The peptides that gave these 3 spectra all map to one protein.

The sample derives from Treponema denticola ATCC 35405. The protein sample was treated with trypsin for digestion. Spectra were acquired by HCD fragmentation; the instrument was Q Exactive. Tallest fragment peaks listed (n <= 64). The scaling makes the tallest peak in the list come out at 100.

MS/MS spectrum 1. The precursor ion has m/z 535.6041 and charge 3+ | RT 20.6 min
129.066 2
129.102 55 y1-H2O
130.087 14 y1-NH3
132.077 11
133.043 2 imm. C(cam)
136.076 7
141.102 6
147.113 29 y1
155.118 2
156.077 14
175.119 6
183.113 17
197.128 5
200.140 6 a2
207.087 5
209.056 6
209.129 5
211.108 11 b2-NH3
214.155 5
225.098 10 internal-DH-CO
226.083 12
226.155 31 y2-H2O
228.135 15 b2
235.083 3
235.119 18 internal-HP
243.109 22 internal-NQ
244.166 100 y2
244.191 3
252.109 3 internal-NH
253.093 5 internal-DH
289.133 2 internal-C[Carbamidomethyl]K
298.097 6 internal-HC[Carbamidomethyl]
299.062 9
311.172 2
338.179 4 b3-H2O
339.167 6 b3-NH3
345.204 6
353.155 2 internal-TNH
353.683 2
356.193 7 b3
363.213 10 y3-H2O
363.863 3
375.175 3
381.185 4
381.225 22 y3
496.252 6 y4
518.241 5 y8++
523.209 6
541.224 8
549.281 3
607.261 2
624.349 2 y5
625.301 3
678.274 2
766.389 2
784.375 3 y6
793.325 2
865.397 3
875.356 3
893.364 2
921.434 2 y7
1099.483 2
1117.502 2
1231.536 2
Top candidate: INQLTNHC[Carbamidomethyl]KDHPK - 99%

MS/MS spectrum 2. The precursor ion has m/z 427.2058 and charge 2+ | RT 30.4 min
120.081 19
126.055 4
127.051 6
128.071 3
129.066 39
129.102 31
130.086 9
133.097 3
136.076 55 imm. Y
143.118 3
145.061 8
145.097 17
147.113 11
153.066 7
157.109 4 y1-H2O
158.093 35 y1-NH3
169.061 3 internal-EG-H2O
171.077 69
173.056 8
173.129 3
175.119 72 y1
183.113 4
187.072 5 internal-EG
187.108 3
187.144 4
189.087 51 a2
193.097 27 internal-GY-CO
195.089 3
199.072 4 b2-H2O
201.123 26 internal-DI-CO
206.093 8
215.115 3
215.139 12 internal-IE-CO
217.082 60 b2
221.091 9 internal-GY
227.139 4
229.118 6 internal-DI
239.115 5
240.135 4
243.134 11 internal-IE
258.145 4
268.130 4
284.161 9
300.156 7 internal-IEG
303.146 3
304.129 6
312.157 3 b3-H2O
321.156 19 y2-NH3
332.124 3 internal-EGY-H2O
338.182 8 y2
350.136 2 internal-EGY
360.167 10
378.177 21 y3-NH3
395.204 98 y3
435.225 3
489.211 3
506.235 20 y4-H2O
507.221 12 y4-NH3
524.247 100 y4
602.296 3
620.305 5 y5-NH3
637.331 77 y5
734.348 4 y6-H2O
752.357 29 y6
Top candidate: TDIEGYR - 99%

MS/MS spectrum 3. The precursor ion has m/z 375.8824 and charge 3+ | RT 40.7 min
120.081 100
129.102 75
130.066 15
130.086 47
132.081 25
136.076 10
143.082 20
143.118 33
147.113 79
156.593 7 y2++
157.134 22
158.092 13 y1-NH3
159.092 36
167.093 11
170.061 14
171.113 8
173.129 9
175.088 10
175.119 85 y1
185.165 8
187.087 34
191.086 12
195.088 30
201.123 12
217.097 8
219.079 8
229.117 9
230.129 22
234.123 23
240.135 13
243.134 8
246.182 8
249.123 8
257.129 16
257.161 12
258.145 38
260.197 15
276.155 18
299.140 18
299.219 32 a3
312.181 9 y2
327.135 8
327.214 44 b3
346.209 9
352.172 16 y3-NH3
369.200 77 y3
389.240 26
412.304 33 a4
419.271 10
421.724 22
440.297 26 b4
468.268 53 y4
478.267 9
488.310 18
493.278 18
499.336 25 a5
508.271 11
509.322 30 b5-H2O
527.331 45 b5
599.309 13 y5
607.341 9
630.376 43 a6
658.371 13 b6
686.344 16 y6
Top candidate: RGLISMVGHR - 99%

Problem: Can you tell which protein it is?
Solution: Small ribosomal subunit protein uS15 (rpsO, Q73NW2).

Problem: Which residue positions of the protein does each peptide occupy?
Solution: INQLTNHCKDHPK (36-48), RGLISMVGHR (54-63), TDIEGYR (73-79).

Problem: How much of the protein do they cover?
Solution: Of 89 residues, they cover 30 (34%).